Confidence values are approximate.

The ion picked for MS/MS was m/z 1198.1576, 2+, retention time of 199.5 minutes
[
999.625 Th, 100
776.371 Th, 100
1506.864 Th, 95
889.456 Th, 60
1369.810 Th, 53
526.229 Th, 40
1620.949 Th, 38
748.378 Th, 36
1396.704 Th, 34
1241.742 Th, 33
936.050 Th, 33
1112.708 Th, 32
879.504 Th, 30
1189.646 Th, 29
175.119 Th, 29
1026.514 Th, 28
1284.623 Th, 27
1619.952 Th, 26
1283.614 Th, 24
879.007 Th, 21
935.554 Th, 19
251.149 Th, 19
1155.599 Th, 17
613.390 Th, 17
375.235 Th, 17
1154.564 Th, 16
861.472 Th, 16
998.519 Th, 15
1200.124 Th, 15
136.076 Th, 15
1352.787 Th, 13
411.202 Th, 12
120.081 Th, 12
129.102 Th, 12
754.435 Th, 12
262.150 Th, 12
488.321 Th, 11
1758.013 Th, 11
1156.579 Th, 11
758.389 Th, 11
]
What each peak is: 175.119 y1 +R, 262.150 y2 +S, 375.235 y3 +L, 488.321 y4 +I, 999.625 y9, 1112.708 y10 +I, 1241.742 y11 +E, 1369.810 y12 +Q, 1506.864 y13 +H, 1619.952 y14 +L, 879.007 y15^2 +H, 935.554 y16^2 +L, 411.202 b3 +(pyro)-QWL, 526.229 b4 +D, 776.371 b6 +LH, 889.456 b7 +L, 1026.514 b8 +H, 1154.564 b9 +Q, 1283.614 b10 +E, 1396.704 b11 +I, 1352.787 y12-NH3, 748.378 a6, 998.519 a8, 1189.646 p-NH3^2, 251.149 int LH, 879.504 y15^2 isotope, 936.050 y16^2 isotope, 1284.623 b10 isotope, 1620.949 y14 isotope
Proposed sequence: (pyro)-QWLDLHLHQEIPTSLLILSR
Certainty: 99%
Mods: cyclisation to pyroglutamate on the N-terminus
Elemental formula: C111H175N29O30
Calculated mass: 2394.3060 Da
Error: -2.2 ppm
Cleavages seen: 13 of 19
Protein match: Mitochondrial proton/calcium exchanger protein (LETM1, O95202)
Position in protein: 400-419
Protein's organism: Homo sapiens
Residues the ladder does not order: Q1-L3, P12-L16

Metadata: Taxon: Homo sapiens. Sample conditions: run type: fraction series; strain: HEK293; material: cells; dose: 250 µg peptide; fraction: 05. Cleavage enzyme: trypsin. Fragmentation was done with HCD.